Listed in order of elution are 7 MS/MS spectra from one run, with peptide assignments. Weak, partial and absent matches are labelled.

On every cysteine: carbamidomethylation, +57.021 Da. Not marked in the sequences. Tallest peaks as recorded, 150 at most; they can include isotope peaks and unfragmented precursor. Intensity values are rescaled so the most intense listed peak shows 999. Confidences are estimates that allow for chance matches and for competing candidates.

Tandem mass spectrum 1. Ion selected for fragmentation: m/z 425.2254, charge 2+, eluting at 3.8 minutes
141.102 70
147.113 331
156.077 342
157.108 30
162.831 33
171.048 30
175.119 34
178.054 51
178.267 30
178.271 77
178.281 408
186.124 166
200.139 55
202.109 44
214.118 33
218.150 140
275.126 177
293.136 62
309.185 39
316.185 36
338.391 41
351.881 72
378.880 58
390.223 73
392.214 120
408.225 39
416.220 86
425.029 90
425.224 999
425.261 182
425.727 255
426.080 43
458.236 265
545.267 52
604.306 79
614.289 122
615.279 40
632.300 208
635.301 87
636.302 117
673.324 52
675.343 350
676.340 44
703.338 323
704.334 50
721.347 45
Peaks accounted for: 147.113 = y1 +K, 218.150 = y2 +A, 392.214 = y4 +SS, 458.236 = b4, 545.267 = b5 +S, 632.300 = b6 +S, 703.338 = b7 +A, 200.139 = y2-H2O, 614.289 = b6-H2O, 615.279 = b6-NH3, 604.306 = a6, 675.343 = a7, 416.220 = p-H2O^2+, 425.224 = p^2+, 425.727 = p^2+ isotope, 676.340 = a7 isotope
Best match: RSVDSSAK
Match confidence: fair

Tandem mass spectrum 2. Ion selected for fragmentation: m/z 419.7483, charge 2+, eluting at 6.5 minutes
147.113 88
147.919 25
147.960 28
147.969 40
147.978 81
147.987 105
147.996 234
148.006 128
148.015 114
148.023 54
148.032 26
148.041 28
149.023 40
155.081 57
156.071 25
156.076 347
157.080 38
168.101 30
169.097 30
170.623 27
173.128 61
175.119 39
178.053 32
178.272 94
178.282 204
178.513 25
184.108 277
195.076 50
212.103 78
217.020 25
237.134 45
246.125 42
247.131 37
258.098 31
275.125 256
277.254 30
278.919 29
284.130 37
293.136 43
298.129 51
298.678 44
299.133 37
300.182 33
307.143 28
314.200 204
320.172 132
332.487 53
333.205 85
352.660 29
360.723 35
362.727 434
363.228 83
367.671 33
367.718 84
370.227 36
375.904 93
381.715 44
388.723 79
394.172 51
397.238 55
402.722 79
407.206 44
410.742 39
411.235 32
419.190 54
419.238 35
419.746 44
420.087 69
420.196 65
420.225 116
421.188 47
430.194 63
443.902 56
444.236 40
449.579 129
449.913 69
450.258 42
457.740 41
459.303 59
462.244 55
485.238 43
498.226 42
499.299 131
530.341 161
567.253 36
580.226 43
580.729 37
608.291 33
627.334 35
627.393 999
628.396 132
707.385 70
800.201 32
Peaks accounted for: 147.113 = y1 +K, 459.303 = y4 +GVR, 530.341 = y5 +A, 627.393 = y6 +P, 314.200 = y6^2+, 362.727 = y7^2+ +P, 212.103 = b2 +NP, 195.076 = b2-NH3, 184.108 = a2, 410.742 = p-H2O^2+, 411.235 = p-NH3^2+, 419.746 = p^2+, 363.228 = y7^2+ isotope, 628.396 = y6 isotope
Best match: NPPAGVRK
Match confidence: good

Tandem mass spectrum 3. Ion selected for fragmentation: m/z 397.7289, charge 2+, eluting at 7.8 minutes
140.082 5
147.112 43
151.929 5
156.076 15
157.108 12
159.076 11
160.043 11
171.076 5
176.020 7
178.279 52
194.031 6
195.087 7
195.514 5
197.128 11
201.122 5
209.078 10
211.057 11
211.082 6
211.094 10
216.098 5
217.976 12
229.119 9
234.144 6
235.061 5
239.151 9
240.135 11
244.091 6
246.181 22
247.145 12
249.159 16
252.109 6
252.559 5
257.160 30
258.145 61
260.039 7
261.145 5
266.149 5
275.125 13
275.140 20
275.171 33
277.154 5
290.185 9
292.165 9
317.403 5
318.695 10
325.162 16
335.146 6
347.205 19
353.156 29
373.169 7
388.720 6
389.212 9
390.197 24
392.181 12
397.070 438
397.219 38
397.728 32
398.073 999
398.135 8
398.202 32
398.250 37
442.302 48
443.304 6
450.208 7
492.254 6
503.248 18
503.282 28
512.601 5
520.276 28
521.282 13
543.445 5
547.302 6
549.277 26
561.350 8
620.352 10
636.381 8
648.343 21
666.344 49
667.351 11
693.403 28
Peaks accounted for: -
Best match: no confident match

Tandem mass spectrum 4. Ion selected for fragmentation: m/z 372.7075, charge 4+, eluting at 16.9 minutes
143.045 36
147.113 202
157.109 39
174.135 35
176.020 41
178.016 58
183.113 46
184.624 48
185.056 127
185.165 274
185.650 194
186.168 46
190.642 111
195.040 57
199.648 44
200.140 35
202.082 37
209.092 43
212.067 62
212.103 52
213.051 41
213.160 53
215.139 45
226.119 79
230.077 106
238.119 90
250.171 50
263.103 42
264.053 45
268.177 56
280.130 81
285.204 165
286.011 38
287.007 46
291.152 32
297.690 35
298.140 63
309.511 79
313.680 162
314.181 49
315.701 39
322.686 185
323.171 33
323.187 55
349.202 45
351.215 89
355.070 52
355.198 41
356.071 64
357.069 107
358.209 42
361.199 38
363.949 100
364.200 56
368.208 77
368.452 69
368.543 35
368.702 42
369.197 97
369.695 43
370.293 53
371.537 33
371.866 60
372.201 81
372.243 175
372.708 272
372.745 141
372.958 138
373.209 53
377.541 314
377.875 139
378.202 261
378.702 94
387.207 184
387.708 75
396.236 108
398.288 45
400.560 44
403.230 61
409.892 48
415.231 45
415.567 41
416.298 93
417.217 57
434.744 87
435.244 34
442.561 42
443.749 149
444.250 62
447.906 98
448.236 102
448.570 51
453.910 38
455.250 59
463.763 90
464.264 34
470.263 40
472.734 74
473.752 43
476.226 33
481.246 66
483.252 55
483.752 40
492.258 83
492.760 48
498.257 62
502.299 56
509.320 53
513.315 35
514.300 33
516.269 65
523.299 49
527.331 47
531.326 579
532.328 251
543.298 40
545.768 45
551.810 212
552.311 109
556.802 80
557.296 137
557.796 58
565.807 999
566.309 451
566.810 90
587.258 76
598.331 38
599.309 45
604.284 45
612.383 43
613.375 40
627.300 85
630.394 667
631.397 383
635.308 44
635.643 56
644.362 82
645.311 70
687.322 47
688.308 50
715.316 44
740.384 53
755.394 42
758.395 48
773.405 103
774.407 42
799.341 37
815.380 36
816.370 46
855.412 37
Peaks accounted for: -
Best match: not identified

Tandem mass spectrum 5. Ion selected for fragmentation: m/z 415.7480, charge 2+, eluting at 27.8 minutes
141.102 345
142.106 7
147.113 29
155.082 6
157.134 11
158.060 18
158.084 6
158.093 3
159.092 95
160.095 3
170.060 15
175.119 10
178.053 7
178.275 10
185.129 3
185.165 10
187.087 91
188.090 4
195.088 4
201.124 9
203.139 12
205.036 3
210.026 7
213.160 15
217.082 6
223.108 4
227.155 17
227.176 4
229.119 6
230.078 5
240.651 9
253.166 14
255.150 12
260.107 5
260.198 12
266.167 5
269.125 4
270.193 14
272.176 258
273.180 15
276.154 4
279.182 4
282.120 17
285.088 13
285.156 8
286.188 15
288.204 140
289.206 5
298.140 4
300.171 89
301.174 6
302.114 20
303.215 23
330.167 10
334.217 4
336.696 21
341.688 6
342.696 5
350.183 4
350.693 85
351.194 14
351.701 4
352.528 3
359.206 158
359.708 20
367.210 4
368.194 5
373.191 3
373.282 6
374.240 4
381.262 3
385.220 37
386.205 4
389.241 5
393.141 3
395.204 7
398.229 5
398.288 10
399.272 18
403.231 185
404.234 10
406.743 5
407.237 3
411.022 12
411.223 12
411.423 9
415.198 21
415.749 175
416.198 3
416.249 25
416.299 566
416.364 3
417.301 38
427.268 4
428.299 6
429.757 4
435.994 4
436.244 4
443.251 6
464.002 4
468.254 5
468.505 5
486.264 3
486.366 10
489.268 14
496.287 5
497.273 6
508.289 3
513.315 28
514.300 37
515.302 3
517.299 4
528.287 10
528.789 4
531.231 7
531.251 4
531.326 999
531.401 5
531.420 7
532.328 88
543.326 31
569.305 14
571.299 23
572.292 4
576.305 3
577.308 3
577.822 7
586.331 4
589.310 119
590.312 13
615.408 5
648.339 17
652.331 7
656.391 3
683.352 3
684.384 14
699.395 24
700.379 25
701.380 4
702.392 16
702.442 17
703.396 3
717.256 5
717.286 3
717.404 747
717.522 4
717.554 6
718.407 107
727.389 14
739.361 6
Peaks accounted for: -
Best match: none found
Several fragments fit a peptide of similar m/z: SGHILSYDNIK/3 at m/z 416.22, with 147.113 = y1, 260.198 = y2, 282.120 = b3, 374.240 = y3, 395.204 = b4, 489.268 = y4, 508.289 = b5, 652.331 = y5, 739.361 = y6

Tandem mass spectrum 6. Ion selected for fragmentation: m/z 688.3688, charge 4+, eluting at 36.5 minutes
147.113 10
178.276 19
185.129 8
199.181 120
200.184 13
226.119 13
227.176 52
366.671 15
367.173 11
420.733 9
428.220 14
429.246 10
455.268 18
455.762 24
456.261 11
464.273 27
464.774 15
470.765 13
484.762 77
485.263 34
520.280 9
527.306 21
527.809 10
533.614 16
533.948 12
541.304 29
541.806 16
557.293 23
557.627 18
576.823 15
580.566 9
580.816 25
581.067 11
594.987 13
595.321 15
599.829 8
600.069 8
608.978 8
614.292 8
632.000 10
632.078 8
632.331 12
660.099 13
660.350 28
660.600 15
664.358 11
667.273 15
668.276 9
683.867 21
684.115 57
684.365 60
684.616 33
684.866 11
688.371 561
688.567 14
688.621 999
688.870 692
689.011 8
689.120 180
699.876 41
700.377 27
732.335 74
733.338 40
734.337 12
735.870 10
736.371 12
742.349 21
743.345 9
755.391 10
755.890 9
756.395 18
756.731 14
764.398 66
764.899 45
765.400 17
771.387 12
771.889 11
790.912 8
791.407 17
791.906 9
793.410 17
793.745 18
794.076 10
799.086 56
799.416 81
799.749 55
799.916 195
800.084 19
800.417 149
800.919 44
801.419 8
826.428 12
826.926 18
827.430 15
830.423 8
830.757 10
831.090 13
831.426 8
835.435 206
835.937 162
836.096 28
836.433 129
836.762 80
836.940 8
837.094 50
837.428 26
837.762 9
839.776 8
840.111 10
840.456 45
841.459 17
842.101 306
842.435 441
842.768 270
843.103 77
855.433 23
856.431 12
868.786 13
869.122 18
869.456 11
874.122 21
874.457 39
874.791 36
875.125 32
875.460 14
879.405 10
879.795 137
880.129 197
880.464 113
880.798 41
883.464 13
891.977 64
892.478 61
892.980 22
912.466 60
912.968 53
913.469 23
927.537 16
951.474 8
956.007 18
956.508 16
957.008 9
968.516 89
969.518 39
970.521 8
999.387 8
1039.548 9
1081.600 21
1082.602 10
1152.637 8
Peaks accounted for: -
Best match: no peptide assigned

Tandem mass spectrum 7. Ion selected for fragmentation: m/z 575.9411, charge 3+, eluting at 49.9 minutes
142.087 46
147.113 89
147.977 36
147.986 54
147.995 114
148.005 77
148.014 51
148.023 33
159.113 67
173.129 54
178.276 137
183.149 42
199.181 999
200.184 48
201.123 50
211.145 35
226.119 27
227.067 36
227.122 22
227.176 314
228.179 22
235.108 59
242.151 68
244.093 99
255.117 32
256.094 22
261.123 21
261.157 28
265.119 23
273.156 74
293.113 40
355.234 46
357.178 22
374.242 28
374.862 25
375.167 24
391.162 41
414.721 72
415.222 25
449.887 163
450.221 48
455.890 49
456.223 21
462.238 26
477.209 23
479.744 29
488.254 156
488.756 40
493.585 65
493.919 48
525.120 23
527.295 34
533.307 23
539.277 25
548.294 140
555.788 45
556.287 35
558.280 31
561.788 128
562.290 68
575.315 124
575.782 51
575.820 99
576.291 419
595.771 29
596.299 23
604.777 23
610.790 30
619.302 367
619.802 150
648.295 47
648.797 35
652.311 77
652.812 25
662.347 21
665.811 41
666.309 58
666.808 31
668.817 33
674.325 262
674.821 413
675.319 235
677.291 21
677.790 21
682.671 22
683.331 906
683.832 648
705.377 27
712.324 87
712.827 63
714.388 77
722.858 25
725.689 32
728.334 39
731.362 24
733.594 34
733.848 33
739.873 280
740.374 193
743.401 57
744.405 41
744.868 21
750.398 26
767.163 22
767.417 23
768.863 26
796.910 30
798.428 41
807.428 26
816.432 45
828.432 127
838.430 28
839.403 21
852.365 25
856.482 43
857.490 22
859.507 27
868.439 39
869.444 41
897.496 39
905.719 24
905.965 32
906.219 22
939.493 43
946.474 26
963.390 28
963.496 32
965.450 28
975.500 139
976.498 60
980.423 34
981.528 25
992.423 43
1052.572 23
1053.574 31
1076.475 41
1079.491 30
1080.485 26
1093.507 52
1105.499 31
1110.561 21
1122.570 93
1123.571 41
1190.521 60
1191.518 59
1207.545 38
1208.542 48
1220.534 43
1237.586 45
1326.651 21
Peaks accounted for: -
Best match: no reliable match

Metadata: The study covers Homo sapiens and Mus musculus. Protein digestion was performed with trypsin. Instrument = Orbitrap Fusion Lumos; fragmentation = HCD.